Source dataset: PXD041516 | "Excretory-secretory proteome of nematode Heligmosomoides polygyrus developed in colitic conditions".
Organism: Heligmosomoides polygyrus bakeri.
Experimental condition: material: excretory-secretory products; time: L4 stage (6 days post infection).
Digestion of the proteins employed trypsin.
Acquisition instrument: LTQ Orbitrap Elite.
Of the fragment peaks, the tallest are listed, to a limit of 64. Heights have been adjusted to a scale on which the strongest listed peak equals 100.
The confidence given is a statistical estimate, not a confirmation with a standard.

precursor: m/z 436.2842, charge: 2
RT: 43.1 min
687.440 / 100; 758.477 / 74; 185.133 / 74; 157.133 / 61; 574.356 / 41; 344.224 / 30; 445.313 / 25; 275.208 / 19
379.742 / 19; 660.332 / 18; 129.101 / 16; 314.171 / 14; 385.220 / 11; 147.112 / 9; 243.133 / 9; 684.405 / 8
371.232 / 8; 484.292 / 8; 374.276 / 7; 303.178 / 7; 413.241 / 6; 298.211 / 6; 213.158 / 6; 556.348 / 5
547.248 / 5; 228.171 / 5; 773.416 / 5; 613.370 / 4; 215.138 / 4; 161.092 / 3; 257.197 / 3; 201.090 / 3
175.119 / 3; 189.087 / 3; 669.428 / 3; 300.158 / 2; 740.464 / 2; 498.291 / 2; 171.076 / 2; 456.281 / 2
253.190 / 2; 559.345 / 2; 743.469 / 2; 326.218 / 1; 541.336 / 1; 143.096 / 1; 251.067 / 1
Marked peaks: 129.101: y1-18, 147.112: y1, 157.133: a2, 215.138: LE-28 internal, 228.171: VK internal, 243.133: LE internal, 257.197: y2-18, 275.208: y2, 298.211: b3, 314.171: ALE internal, 344.224: y6^2, 371.232: y7-17^2, 374.276: y3, 379.742: y7^2, 413.241: LEAV internal, 445.313: y4, 498.291: b5, 556.348: y5-18, 574.356: y5, 669.428: y6-18, 687.440: y6, 740.464: y7-18, 758.477: y7
Interpretation: LALEAVKK
P(correct): 0.99
Elemental formula: C40H74N10O11 | Calculated mass: 870.5539 Da | Precursor error: -0.0 ppm | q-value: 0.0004 | Protein's organism: Heligmosomoides polygyrus | Neutral mass: 870.554 Da | Residues the ladder does not order: none